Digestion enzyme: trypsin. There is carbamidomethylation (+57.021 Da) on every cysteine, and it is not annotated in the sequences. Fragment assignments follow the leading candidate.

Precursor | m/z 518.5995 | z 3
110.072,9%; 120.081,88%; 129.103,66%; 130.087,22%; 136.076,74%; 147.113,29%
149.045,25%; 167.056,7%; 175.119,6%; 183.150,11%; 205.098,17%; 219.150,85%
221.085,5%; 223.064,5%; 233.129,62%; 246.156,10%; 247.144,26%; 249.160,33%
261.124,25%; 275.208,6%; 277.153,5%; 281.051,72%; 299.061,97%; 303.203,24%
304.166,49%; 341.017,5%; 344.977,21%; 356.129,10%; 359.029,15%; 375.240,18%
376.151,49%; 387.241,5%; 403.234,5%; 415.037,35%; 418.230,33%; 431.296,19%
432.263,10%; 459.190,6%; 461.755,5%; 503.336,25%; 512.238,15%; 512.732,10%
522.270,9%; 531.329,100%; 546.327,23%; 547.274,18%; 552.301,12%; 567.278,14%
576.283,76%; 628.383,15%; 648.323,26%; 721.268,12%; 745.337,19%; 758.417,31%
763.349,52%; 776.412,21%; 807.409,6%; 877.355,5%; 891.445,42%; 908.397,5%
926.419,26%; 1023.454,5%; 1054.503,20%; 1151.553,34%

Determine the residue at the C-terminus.
Lysine, K.

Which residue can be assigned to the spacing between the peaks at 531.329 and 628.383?
The difference is 97.054, which corresponds to proline (P), residue mass 97.053.

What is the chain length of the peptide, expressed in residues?
14 amino acid residues.

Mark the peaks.
147.113 = y1 +K, 303.203 = y3 +GV, 418.230 = y4 +N(deam), 547.274 = y5 +E, 648.323 = y6 +T, 763.349 = y7 +D, 926.419 = y8 +Y, 1023.454 = y9 +P, 512.238 = y9^2, 375.240 = b3 +KVF, 432.263 = b4 +G, 531.329 = b5 +V, 628.383 = b6 +P, 129.103 = y1-H2O, 130.087 = y1-NH3, 745.337 = y7-H2O, 908.397 = y8-H2O, 503.336 = a5, 304.166 = internal VFG, 376.151 = internal PYD, 403.234 = internal VFGV, 721.268 = internal PYDTEN(deam), 120.081 = immonium F, 136.076 = immonium Y

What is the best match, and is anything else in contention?
KVFGVPYDTEN(deam)GVK
Estimated confidence: 0.99

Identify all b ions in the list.
b3, b4, b5 and b6.